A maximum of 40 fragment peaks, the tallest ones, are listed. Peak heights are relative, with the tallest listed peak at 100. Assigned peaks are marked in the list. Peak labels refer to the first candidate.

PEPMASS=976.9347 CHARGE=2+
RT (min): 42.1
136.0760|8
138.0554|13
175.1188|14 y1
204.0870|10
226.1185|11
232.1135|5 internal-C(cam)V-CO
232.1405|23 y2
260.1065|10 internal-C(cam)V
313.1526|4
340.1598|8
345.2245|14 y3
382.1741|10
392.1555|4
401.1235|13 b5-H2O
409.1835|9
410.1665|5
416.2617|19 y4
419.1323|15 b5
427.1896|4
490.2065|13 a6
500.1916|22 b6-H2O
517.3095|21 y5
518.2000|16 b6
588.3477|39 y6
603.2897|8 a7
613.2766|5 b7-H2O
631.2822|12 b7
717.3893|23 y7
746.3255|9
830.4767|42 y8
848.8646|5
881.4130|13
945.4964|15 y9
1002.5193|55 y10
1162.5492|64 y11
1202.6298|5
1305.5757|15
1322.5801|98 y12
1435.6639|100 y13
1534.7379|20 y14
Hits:
1. GGGSC(cam)VLC(cam)C(cam)GDLEATALGR 0.99
Elemental formula: C76H129N25O29S3 | Intensity explained: 83% | Bond coverage: 14 of 18 | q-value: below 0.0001 | From protein: E3 ubiquitin-protein ligase ZNF598 (ZNF598, Q86UK7) | Residues: 25-43 | Observed mass: 1951.855 Da

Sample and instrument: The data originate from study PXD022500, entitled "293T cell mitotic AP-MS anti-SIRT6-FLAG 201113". Material from Homo sapiens was analysed. Conditions of this sample: strain: HEK293T; material: cells; treatment: paclitaxel (mitotic arrest); time: mitosis; medium: DMEM with 10% fetal bovine serum; extract: anti-FLAG immunoprecipitation, in-gel digest. Digested with trypsin. The peptide ions were fragmented by HCD; the mass spectrometer was Q Exactive HF.